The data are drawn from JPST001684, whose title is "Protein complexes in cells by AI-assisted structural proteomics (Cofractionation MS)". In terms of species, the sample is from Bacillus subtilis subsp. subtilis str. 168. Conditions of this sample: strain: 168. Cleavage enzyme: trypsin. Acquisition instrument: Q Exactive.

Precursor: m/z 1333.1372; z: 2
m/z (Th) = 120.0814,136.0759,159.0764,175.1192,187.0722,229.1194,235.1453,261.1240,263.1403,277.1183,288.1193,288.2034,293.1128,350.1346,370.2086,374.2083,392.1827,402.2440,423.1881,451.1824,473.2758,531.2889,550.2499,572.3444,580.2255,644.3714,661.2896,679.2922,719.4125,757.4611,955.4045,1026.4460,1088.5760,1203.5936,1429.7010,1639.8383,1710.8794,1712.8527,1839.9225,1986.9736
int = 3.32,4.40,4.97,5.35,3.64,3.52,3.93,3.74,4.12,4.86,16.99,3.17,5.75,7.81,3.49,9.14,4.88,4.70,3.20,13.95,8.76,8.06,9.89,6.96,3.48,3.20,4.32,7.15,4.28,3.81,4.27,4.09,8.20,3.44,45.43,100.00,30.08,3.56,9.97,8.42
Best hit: TGEYVEFEAPLPEDMAELIENLR (confident)
Modifications: none | Chemical formula: C118H181N27O41S | Mass error: -1.1 ppm | Matched intensity: 89% | Backbone bonds with an ion: 17 of 22 | Protein: Uncharacterized RNA pseudouridine synthase YlyB (ylyB, Q45480) | Protein positions: 278-300 | Observed mass: 2664.260 Da | Order not shown by the fragments: T1-G2, P10-L11, P12-E13, M15-E17
Fragment matches: 175.1192: y1 +R, 288.2034: y2 +L, 402.2440: y3 +N, 531.2889: y4 +E, 644.3714: y5 +I, 757.4611: y6 +L, 1088.5760: y9 +MAE, 1203.5936: y10 +D, 1429.7010: y12 +PE, 1639.8383: y14 +PL, 1710.8794: y15 +A, 1839.9225: y16 +E, 1986.9736: y17 +F, 159.0764: b2 +TG, 288.1193: b3 +E, 451.1824: b4 +Y, 550.2499: b5 +V, 679.2922: b6 +E, 955.4045: b8 +FE, 1026.4460: b9 +A, 661.2896: b6-H2O, 423.1881: a4, 187.0722: internal GE, 229.1194: internal VE, 235.1453: internal YV-CO, 263.1403: internal YV, 277.1183: internal EF, 293.1128: internal EY, 350.1346: internal GEY, 392.1827: internal EYV, 120.0814: imm(F), 136.0759: imm(Y)